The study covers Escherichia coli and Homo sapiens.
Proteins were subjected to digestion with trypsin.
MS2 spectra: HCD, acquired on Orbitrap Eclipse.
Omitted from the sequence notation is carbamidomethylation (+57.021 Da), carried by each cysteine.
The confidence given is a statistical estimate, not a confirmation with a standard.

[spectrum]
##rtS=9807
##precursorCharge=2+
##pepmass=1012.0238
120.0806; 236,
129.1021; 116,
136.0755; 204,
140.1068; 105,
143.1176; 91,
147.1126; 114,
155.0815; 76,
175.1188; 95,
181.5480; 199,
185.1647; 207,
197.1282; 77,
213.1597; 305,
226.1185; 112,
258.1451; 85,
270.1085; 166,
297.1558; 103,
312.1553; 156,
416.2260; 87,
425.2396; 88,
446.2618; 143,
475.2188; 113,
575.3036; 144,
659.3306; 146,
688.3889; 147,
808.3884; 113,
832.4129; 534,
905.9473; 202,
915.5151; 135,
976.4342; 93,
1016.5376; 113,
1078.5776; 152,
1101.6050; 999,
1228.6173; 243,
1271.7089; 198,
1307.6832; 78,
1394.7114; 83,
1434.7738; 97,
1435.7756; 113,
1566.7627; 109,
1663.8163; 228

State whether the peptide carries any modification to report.
Yes. The peptide carries the following: deamidation on N6.

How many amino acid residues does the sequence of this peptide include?
Residue count: 18.

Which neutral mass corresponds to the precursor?
Neutral mass = 2 × (m/z − 1.00728) = 2022.033 Da.

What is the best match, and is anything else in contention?
VLFPGN(deam)STQYNILEGLEK 0.99

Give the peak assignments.
y15^2 832.4129
b2 213.1597
F immonium 120.0806
y15 1663.8163
a2 185.1647
Y immonium 136.0755
y16^2 905.9473
int PGN(deam) 270.1085
y9 1078.5776
y6 688.3889
y5 575.3036
y4 446.2618
y8 915.5151
y1-H2O 129.1021
y1 147.1126
y14 1566.7627
y2-H2O 258.1451
y12 1394.7114
y11 1307.6832
int PG 155.0815